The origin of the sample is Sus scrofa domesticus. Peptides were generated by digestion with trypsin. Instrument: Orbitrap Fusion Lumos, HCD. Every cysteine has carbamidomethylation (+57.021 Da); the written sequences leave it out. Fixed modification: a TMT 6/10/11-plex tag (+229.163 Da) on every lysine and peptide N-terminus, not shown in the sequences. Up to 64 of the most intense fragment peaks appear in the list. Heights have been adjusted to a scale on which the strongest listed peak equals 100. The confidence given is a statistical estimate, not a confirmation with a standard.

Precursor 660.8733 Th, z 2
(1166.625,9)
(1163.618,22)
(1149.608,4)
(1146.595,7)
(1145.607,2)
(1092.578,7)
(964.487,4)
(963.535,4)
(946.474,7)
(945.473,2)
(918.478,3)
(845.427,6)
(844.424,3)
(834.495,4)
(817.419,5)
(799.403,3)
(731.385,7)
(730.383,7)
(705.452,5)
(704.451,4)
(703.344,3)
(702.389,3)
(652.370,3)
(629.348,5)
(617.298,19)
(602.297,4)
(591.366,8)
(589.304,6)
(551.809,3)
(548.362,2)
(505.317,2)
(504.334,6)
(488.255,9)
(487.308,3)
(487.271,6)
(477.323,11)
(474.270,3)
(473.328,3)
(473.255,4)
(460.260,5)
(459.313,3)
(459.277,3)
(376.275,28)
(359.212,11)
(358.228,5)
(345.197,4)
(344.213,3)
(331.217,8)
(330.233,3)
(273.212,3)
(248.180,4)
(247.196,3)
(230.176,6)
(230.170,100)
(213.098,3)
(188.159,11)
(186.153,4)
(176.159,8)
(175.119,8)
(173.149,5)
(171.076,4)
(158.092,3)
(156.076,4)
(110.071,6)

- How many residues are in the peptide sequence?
  Peptide length = 7 residues.

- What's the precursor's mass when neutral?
  1319.732 Da. Working: subtract the proton mass 1.00728 from the m/z, then multiply by 2.

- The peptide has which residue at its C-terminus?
  K, that is, lysine.

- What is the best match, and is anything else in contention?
  EEELSQK (confidence 99%)

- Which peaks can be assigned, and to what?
  intact tag = 230.170, y1+ = 376.275, b3+ = 617.298, b1+ = 359.212, b2+ = 488.255, y3+ = 591.366, a1+ = 331.217, b4+ = 730.383, a3+ = 589.304, y2+ = 504.334, b5+ = 817.419, a2+ = 460.260, y4+ = 704.451, y6-NH3++ = 473.255, a4+ = 702.389, y2-NH3+ = 487.308, y4-NH3++ = 344.213, b5-H2O+ = 799.403, b6+ = 945.473

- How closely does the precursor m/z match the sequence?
  Calculation gives m/z 660.8742, hence an error of -1.4 ppm.